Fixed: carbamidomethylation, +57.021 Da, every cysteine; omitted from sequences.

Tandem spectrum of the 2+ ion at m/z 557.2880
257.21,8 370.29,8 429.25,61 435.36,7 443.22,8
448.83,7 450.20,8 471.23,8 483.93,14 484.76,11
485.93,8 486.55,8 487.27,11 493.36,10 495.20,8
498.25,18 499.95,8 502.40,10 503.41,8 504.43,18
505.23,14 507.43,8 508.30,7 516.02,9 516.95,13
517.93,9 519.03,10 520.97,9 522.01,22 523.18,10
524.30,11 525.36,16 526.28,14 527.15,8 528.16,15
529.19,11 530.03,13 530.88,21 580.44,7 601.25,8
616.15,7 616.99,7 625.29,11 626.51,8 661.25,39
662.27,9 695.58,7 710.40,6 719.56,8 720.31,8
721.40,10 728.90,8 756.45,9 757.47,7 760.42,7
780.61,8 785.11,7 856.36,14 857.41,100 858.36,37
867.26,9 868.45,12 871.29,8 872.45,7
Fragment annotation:
857.41	y(7)
429.25	y(7)^2
661.25	y(5)
858.36	y(7) 13C
522.01	y(9)^2
498.25	y(4)
493.36	y(8)^2
662.27	y(5) 13C
257.21	b(3)
370.29	y(3)
760.42	y(6)
435.36	b(5)-H2O
616.15	b(6)
Call: AGQPVYQQGR[Label:13C(6)15N(4)]
Est. probability: 99%
Other possibilities: none close
Modifications: a heavy SILAC label on R10; Elemental formula: C41[13C]6H74N12[15N]4O15; Theoretical neutral mass: 1112.5602 Da; Precursor error: +1.1 ppm; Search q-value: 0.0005; Source protein: [F-actin]-monooxygenase MICAL1 (MICAL1, Q8TDZ2); Neutral mass: 1112.561 Da; Order not fixed by the main ion series: Q8-R10

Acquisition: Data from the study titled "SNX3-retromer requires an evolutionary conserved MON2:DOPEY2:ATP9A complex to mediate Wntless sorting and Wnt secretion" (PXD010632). In terms of species, the sample is from Homo sapiens. Recorded for this sample: strain: RPE-1; material: cell lysate; extract: GFP nanotrap immunoprecipitation; silac channels: GFP (light), GFP-SNX3 (medium), GFP-SNX12 (heavy). The protease used was trypsin. Mass spectrometer LTQ Orbitrap Velos, fragmentation CID. MS2 resolution: low (0.5 m/z tolerance).